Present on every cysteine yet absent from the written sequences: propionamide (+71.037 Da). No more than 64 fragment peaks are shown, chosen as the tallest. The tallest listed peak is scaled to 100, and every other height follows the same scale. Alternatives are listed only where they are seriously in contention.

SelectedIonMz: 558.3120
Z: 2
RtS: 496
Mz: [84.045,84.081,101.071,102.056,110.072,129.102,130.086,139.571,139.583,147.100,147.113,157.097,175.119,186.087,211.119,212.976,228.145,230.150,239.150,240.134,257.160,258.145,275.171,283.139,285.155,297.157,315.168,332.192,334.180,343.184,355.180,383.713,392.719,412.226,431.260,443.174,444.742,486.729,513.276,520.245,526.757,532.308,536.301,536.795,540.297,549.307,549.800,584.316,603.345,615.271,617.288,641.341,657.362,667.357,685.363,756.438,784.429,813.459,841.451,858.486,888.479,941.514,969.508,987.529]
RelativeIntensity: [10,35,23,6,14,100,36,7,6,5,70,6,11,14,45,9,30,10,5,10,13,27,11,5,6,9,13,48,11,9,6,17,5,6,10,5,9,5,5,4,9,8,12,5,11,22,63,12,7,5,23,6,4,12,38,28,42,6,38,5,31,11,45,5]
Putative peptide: KETTQPRQK [weak]; alternatively PAARSTKEGAK [very weak]
Different peptides fit this precursor.
Measured neutral mass: 1114.609 Da
Fragment assignments for the first candidate:
m/z 84.045: Imm-E-H2O
m/z 84.081: Imm-K-NH3
m/z 101.071: Imm-Q
m/z 102.056: Imm-E
m/z 129.102: y1-H2O
m/z 130.086: y1-NH3
m/z 147.113: y1
m/z 230.150: a2
m/z 240.134: b2-H2O
m/z 257.160: y2-H2O
m/z 258.145: b2
m/z 275.171: y2
m/z 334.180: b6-H2O++
m/z 343.184: b6++
m/z 412.226: b7-H2O++
m/z 549.307: p-H2O++
m/z 549.800: p-NH3++
m/z 685.363: b6
m/z 813.459: a7
m/z 841.451: b7
m/z 858.486: y7
m/z 941.514: a8
m/z 969.508: b8
m/z 987.529: y8

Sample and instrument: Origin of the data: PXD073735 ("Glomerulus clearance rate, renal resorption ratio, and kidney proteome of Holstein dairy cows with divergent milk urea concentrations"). The sample comes from Bos taurus. Proteolysis was carried out with trypsin. Instrument used: Q Exactive HF.